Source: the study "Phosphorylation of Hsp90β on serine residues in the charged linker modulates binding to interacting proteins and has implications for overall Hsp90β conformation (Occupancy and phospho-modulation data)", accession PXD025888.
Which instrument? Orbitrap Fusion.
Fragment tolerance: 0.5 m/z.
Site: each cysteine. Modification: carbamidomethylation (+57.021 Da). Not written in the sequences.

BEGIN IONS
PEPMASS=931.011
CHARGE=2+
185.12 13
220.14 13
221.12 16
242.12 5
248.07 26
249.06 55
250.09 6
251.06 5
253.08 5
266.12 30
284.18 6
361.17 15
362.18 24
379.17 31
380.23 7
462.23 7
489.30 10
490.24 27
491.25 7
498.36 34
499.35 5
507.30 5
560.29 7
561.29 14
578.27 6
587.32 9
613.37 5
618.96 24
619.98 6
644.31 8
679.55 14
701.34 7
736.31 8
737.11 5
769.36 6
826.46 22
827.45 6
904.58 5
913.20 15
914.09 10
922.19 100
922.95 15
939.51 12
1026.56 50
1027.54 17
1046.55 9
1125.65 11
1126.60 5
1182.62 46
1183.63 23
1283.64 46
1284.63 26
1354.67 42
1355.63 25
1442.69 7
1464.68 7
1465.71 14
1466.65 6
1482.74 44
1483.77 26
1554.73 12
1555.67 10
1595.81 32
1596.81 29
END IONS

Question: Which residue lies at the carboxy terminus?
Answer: Arginine (R).

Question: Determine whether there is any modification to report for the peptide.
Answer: Yes (a heavy SILAC label on R18).

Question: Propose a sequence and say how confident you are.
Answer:
1. QHLQATGVSLGGVDLTVR(+10.01)	very strong

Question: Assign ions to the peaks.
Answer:
y1+ 185.12
y2+ 284.18
y4+ 498.36
y5+ 613.37
y7+ 769.36
y8+ 826.46
y9+ 939.51
y10+ 1026.56
y11+ 1125.65
y12+ 1182.62
y13+ 1283.64
y14+ 1354.67
y15+ 1482.74
y16+ 1595.81
b2+ 266.12
b3+ 379.17
b4+ 507.30
b5+ 578.27
b7+ 736.31
y15-H2O+ 1464.68
y15-NH3+ 1465.71
b2-H2O+ 248.07
b2-NH3+ 249.06
b3-H2O+ 361.17
b3-NH3+ 362.18
b4-H2O+ 489.30
b4-NH3+ 490.24
b5-H2O+ 560.29
b5-NH3+ 561.29
p-H2O++ 922.19
b3+ 13C 380.23
b4-NH3+ 13C 491.25
y4+ 13C 499.35
b7+ 13C 737.11
y8+ 13C 827.45
y10+ 13C 1027.54
y11+ 13C 1126.60
y12+ 13C 1183.63
y13+ 13C 1284.63
y14+ 13C 1355.63
y15-NH3+ 13C 1466.65
y15+ 13C 1483.77
y16+ 13C 1596.81

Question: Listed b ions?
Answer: b2, b3, b4, b5 and b7.

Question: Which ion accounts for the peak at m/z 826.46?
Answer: Peak m/z 826.46 -> y8+: the last 8 residues (GGVDLTVR), charge 1+.